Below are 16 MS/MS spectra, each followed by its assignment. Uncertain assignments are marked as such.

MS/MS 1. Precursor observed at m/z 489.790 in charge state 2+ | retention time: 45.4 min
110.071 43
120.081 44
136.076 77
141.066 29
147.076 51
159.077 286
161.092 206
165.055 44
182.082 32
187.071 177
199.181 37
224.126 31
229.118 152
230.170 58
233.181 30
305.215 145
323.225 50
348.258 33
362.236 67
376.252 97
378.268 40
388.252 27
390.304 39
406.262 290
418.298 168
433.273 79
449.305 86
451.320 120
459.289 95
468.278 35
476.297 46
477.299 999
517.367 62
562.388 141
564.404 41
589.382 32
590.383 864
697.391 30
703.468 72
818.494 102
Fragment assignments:
161.092  y2 +AA
406.262  b1 +(+304.21)-T
477.299  b2 +A
590.383  b3 +L
703.468  b4 +L
818.494  b5 +D
459.289  b2-H2O
378.268  a1
449.305  a2
562.388  a3
159.077  DA-CO internal
187.071  DA internal
229.118  LD internal
305.215  whole tag
Candidate: (+304.21)-TALLDAA
Probability correct: 95%

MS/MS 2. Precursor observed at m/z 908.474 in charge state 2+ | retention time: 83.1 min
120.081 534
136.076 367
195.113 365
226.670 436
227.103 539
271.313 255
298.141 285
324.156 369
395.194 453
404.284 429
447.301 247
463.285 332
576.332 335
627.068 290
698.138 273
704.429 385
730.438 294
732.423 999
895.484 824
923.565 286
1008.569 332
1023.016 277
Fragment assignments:
404.284  b1 +(+304.21)-V
576.332  b3 +GD
732.423  b5 +GV
895.484  b6 +Y
1008.569  b7 +L
704.429  a5
195.113  PP internal
227.103  PE internal
298.141  PEA internal
324.156  PPE internal
395.194  PPEA internal
120.081  immonium F
136.076  immonium Y
Candidate: (+304.21)-VGDGVYLPPEAFTF
Probability correct: 80%
Other possibilities: something unlisted (confidence 20%)

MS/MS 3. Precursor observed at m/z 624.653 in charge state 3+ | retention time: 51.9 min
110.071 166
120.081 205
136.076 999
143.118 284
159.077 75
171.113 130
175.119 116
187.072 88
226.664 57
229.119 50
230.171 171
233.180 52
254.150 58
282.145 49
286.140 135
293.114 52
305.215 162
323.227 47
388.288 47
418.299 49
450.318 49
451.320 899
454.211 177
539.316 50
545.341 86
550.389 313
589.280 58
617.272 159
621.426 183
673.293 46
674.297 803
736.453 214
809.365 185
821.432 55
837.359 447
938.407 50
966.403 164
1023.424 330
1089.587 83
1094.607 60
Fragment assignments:
451.320  y1 +K(+304.21)
550.389  y2 +V
621.426  y3 +A
736.453  y4 +D
454.211  b1 +(+304.21)-C(+45.99)
617.272  b2 +Y
674.297  b3 +G
837.359  b4 +Y
966.403  b5 +E
1023.424  b6 +G
589.280  a2
809.365  a4
938.407  a5
143.118  GI-CO internal
159.077  EG-CO internal
171.113  GI internal
187.072  EG internal
229.119  ID internal
286.140  GID internal
293.114  YE internal
136.076  immonium Y
305.215  whole tag
Candidate: (+304.21)-C(+45.99)YGYEGIDAVK(+304.21)
Probability correct: 99%

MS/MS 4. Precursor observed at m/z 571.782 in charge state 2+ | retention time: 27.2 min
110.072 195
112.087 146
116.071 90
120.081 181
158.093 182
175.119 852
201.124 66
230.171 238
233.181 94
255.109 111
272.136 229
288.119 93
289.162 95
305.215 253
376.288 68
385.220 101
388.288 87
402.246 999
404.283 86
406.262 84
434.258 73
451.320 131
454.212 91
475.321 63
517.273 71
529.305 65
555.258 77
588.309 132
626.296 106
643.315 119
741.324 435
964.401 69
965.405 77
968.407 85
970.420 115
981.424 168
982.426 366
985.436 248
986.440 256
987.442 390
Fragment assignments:
175.119  y1 +R
289.162  y2 +N
402.246  y3 +L
517.273  y4 +D
588.309  y5 +A
454.212  b1 +(+304.21)-C(+45.99)
555.258  b2 +T
626.296  b3 +A
741.324  b4 +D
158.093  y1-NH3
272.136  y2-NH3
385.220  y3-NH3
288.119  TAD internal
112.087  immonium R-NH3
305.215  whole tag
Candidate: (+304.21)-C(+45.99)TADLNR
Probability correct: 99%

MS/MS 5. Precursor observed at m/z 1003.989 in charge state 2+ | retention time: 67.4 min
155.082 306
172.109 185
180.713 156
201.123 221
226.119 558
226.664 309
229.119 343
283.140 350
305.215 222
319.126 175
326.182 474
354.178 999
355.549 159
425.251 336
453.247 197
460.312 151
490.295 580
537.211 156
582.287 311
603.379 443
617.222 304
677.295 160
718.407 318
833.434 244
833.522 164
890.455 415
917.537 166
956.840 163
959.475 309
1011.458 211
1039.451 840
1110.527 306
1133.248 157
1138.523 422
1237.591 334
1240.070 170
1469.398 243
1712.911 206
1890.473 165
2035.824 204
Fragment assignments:
490.295  b2 +(+304.21)-NA
603.379  b3 +I
718.407  b4 +D
833.434  b5 +D
890.455  b6 +G
1039.451  b7 +C(+45.99)
1138.523  b8 +V
1237.591  b9 +V
1011.458  a7
1110.527  a8
226.119  PGA internal
283.140  PGAG internal
354.178  PGAGA internal
453.247  PGAGAV internal
305.215  whole tag
Candidate: (+304.21)-NAIDDGC(+45.99)VVPGAGAVEVA
Probability correct: 90%

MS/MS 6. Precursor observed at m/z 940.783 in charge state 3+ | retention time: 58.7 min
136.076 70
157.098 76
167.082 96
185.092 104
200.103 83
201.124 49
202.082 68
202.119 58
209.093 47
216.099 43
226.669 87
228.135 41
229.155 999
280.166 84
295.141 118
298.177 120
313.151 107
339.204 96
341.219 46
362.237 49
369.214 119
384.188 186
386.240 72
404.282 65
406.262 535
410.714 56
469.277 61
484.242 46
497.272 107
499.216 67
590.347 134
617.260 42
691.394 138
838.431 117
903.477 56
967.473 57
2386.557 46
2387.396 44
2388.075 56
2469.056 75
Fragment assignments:
229.155  y2 +PL
406.262  b1 +(+304.21)-T
590.347  b3 +PS
691.394  b4 +T
838.431  b5 +M(+15.99)
967.473  b6 +E
339.204  y3-H2O
903.477  b6-CH4SO
157.098  PS-CO internal
167.082  PS-H2O internal
185.092  PS internal
200.103  QA internal
201.124  SL internal
202.082  SN internal
216.099  SQ internal
228.135  NL internal
280.166  PSL-H2O internal
295.141  PSQ-H2O internal
298.177  PSL internal
313.151  PSQ internal
369.214  APSL internal
384.188  PSQA internal
497.272  PSLAQ internal
Candidate: (+304.21)-TPSTM(+15.99)ENDSSNLDPSQAPSLAQPL
Probability correct: 90%

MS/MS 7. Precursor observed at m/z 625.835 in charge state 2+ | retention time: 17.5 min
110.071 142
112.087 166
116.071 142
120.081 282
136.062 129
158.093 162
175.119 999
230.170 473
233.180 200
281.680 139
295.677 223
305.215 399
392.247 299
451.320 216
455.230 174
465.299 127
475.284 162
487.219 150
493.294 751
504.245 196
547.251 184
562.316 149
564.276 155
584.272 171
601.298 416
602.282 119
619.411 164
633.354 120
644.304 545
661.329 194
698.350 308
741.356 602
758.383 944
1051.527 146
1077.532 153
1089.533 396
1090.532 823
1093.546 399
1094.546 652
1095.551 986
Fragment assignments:
175.119  y1 +R
564.276  y4 +PYE
661.329  y5 +P
758.383  y6 +P
392.247  b1 +(+304.21)-S
493.294  b2 +T
158.093  y1-NH3
547.251  y4-NH3
644.304  y5-NH3
741.356  y6-NH3
475.284  b2-H2O
465.299  a2
455.230  PPPY internal
487.219  PPYE internal
584.272  PPPYE internal
112.087  immonium R-NH3
305.215  whole tag
Candidate: (+304.21)-STPPPYER
Probability correct: 99%

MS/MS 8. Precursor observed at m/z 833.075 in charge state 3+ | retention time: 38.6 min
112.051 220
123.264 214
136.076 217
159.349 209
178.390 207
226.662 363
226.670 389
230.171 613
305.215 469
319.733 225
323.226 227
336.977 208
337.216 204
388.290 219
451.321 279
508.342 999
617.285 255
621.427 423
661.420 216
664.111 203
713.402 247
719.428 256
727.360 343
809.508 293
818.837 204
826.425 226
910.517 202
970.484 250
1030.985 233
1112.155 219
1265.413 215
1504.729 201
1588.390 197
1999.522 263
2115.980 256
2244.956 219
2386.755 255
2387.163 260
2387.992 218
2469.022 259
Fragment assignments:
451.321  y1 +K(+304.21)
508.342  y2 +G
621.427  y3 +L
809.508  y5 +ST
727.360  b4
826.425  b5 +V
970.484  b7 +GS
1030.985  y18-NH3^2+
136.076  immonium Y
305.215  whole tag
Candidate: (+304.21)-DYSGVGSSDGNSEESTLGK(+304.21)
Probability correct: 90%

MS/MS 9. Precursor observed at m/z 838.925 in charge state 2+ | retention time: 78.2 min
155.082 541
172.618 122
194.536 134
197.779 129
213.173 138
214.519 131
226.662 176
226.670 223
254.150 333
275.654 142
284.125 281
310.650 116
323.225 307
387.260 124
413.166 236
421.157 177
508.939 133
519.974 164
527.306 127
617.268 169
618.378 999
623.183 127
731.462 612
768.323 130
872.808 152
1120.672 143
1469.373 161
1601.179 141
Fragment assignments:
421.157  y4
618.378  b3 +(+304.21)-ALE
731.462  b4 +I
254.150  PGV internal
284.125  PGE internal
413.166  PGEE internal
Candidate: (+304.21)-ALEIPGEELPGVC(+45.99)
Probability correct: 60%
Other possibilities: something unlisted (confidence 40%)

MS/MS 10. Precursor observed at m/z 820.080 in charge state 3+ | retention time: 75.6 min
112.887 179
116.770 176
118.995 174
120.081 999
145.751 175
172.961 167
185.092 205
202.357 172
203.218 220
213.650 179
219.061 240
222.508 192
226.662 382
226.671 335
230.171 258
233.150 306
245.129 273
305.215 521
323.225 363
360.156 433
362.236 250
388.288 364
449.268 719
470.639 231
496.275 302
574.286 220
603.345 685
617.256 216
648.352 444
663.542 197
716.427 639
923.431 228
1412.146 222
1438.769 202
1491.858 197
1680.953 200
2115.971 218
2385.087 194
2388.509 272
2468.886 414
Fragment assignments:
233.150  y2 +TL
362.236  b1 +(+304.21)-G
449.268  b2 +S
603.345  b4 +PG
716.427  b5 +L
574.286  y5-H2O
360.156  DPF internal
496.275  PGLLD internal
923.431  PC(+45.99)EK(+304.21)D internal
120.081  immonium F
305.215  whole tag
Candidate: (+304.21)-GSPGLLDPC(+45.99)EK(+304.21)DPFDTL
Probability correct: 80%
Other possibilities: something unlisted (confidence 20%)

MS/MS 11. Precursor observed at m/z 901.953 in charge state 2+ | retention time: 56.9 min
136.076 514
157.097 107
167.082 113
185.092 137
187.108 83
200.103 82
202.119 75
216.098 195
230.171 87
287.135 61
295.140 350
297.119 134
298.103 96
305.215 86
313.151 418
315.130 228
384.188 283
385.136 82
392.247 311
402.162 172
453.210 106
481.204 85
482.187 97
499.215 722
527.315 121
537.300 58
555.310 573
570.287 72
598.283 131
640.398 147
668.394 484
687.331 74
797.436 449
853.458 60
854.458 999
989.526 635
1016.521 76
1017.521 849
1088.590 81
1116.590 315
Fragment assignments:
687.331  y7
392.247  b1 +(+304.21)-S
555.310  b2 +Y
668.394  b3 +I
797.436  b4 +E
854.458  b5 +G
1017.521  b6 +Y
1116.590  b7 +V
537.300  b2-H2O
527.315  a2
640.398  a3
989.526  a6
1088.590  a7
157.097  PS-CO internal
167.082  PS-H2O internal
185.092  PS internal
200.103  QA internal
216.098  SQ internal
287.135  SQA internal
295.140  PSQ-H2O internal
313.151  PSQ internal
315.130  QAD internal
384.188  PSQA internal
402.162  SQAD internal
499.215  PSQAD internal
598.283  PSQADV internal
136.076  immonium Y
305.215  whole tag
Candidate: (+304.21)-SYIEGYVPSQADVA
Probability correct: 99%

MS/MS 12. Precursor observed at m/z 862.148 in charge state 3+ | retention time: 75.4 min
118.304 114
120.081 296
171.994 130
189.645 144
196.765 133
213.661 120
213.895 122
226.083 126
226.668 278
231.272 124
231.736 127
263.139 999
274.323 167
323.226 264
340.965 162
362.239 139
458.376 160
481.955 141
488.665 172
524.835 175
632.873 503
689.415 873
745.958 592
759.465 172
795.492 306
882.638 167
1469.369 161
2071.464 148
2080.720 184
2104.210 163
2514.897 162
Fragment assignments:
263.139  y2 +PF
524.835  b4^2+
632.873  b6^2+ +SE
689.415  b7^2+ +I
745.958  b8^2+ +L
795.492  b9^2+ +V
2104.210  b14
120.081  immonium F
Candidate: (+304.21)-VK(+304.21)PDSEILVIENGTAFPF
Probability correct: 90%

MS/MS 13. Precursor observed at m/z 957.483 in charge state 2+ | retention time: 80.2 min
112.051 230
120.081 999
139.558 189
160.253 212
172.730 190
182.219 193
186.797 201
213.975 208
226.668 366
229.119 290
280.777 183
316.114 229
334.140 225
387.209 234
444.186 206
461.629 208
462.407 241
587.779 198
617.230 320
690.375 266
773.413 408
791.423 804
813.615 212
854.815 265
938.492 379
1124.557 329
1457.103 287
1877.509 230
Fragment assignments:
690.375  b4
791.423  b5 +T
938.492  b6 +F
1124.557  b8 +AD
773.413  b5-H2O
316.114  ADE internal
334.140  FAD internal
120.081  immonium F
Candidate: (+304.21)-GVDNTFADELVELST
Probability correct: 75%
Other possibilities: something unlisted (confidence 25%)

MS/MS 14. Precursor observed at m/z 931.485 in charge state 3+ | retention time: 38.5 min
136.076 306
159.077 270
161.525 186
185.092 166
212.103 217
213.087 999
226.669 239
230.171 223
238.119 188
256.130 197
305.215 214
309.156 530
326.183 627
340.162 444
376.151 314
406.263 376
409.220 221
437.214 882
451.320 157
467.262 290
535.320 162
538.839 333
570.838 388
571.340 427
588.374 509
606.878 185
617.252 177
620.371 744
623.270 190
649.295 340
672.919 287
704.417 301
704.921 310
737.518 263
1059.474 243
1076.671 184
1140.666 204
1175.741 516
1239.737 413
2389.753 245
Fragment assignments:
623.270  y6
1059.474  y11
737.518  b1 +(+304.21)-K(+304.21)
535.320  b4^2+ +M(+15.99)GQ
1140.666  b5 +A
570.838  b5^2+
1239.737  b6 +V
620.371  b6^2+
704.417  b8^2+ +PA
1076.671  b5-CH4SO
1175.741  b6-CH4SO
212.103  PGG internal
238.119  PTG-H2O internal
256.130  PTG internal
309.156  PPGG internal
340.162  PGGQ internal
376.151  PDY internal
437.214  PPGGQ internal
136.076  immonium Y
305.215  whole tag
571.340  b5^2+ 13C
704.921  b8^2+ 13C
Candidate: (+304.21)-K(+304.21)M(+15.99)GQAVPAPTGAPPGGQPDYSAA
Probability correct: 90%

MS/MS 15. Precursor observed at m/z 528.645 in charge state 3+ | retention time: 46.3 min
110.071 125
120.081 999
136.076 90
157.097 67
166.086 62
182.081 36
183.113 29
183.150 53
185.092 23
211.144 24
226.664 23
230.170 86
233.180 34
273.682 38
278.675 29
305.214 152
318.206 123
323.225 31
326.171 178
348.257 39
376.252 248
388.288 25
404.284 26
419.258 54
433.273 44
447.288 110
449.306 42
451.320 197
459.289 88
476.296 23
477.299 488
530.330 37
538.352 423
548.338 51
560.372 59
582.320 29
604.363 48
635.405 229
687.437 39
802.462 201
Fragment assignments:
451.320  y1 +K(+304.21)
538.352  y2 +S
635.405  y3 +P
318.206  y3^2+
376.252  b1 +(+304.21)-A
477.299  b2 +T
687.437  b4 +PL
802.462  b5 +D
459.289  b2-H2O
348.257  a1
449.306  a2
157.097  PS-CO internal
183.150  PL-CO internal
185.092  PS internal
211.144  PL internal
326.171  PLD internal
120.081  immonium F
305.214  whole tag
Candidate: (+304.21)-ATPLDFPSK(+304.21)
Probability correct: 99%

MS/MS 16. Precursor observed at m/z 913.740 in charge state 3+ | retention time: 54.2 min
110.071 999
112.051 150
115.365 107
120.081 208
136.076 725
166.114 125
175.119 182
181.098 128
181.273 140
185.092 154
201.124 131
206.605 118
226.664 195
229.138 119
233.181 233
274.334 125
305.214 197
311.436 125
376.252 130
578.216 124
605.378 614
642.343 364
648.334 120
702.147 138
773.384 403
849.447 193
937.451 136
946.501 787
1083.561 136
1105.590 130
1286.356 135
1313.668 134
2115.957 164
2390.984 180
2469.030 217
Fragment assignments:
175.119  y1 +R
605.378  y5
849.447  y7 +ED
946.501  y8 +P
1083.561  y9 +H
642.343  b3 +(+304.21)-SSY
773.384  b4 +M
110.071  immonium H
120.081  immonium F
136.076  immonium Y
305.214  whole tag
Candidate: (+304.21)-SSYMYEMDDTEHPEDGIFIR
Probability correct: 90%

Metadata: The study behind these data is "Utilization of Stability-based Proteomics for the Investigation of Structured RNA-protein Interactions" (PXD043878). The sample was taken from Homo sapiens. Sample details: strain: LNCaP; material: nuclear lysate. Proteins were proteolysed with trypsin. Recorded with HCD fragmentation (instrument: Orbitrap Exploris 480).